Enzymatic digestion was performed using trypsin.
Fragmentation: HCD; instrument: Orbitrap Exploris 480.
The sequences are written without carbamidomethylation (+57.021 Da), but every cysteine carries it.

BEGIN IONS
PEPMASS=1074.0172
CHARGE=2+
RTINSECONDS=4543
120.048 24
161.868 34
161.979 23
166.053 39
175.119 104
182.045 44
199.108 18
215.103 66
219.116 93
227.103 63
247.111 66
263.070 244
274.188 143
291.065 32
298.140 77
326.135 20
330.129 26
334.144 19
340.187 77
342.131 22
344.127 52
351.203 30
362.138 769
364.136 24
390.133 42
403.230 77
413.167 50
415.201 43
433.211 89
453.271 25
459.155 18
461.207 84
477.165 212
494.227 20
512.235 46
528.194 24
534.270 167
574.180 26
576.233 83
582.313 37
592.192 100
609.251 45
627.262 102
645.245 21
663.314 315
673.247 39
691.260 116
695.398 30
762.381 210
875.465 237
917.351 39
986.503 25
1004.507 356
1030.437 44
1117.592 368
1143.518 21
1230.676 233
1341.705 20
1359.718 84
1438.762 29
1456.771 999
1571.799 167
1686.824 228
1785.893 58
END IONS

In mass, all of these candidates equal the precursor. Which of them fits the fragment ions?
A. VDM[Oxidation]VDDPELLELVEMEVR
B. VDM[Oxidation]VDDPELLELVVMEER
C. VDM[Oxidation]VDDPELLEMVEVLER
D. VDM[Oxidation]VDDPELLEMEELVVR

VDM[Oxidation]VDDPELLELVEMEVR, listed as A. Matching the b and y ions to the spectrum gives 23 for A, 21 for B, 18 for C and 19 for D.

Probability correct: 0.99
Fragment matches: [(175.119, "y1"), (199.108, "int PE-CO"), (215.103, "b2"), (219.116, "int M[Oxidation]V-CO"), (227.103, "int PE"), (247.111, "int M[Oxidation]V"), (263.070, "int DM[Oxidation]"), (274.188, "y2"), (298.140, "b3-CH4SO"), (330.129, "int VDD"), (334.144, "a3"), (340.187, "int PEL"), (342.131, "int DPE"), (344.127, "b3-H2O"), (362.138, "b3"), (390.133, "int EME"), (403.230, "y3"), (433.211, "a4"), (453.271, "int PELL"), (461.207, "b4"), (477.165, "int DM[Oxidation]VD"), (512.235, "b5-CH4SO"), (534.270, "y4"), (576.233, "b5"), (582.313, "int PELLE"), (627.262, "b6-CH4SO"), (663.314, "y5"), (673.247, "b6-H2O"), (691.260, "b6"), (695.398, "int PELLEL"), (762.381, "y6"), (875.465, "y7"), (917.351, "b8"), (986.503, "y8-H2O"), (1004.507, "y8"), (1030.437, "b9"), (1117.592, "y9"), (1143.518, "b10"), (1230.676, "y10"), (1341.705, "y11-H2O"), (1359.718, "y11"), (1438.762, "y12-H2O"), (1456.771, "y12"), (1571.799, "y13"), (1686.824, "y14"), (1785.893, "y15")]